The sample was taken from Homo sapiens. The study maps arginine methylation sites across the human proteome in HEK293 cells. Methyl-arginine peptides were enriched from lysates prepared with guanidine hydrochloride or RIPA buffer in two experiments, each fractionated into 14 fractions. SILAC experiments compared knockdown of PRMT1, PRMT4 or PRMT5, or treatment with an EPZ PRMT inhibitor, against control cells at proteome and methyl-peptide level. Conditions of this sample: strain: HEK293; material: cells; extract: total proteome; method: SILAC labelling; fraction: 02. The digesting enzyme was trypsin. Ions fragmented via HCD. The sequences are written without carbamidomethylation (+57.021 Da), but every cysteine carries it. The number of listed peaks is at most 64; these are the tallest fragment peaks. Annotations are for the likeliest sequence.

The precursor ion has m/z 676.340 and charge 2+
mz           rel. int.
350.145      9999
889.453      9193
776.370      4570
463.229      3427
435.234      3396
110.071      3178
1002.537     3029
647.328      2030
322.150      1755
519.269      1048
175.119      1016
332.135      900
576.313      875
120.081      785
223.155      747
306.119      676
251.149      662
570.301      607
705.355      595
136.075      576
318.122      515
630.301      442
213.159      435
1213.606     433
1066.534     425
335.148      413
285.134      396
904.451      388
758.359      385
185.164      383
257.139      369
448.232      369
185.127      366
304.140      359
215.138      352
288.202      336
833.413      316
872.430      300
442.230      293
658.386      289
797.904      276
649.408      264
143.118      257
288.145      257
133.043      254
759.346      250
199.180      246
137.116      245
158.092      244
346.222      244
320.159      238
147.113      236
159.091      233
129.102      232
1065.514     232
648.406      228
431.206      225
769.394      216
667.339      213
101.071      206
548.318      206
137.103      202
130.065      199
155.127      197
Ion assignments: imm Q at 101.071, imm H at 110.071, imm C(cam) at 133.043, y1-NH3 at 158.092, y1 at 175.119, int(AL) at 185.127, int(HI-CO) at 223.155, int(HI) at 251.149, y2-NH3 at 318.122, a3 at 322.150, b3-H2O at 332.135, y2 at 335.148, b3 at 350.145, y3-NH3 at 431.206, a4 at 435.234, int(LEQA) at 442.230, y3 at 448.232, b4 at 463.229, y4 at 519.269, a5 at 548.318, y9^2 at 570.301, b5 at 576.313, y5-NH3 at 630.301, y5 at 647.328, parent-H2O^2 at 667.339, b6 at 705.355, y6-H2O at 758.359, y6-NH3 at 759.346, y6 at 776.370, b7 at 833.413, y7-NH3 at 872.430, y7 at 889.453, b8 at 904.451, y8 at 1002.537
Plausible peptides:
#1 [Gln->pyro-Glu]-QTHILEQALCR - firm
Molecular formula: C57H94N18O18S
Calculated monoisotopic mass: 1350.6714 Da
Intensity explained: 84%
Organism: Homo sapiens
Precursor neutral mass: 1350.665 Da
Residues the ladder does not order: Q1-T2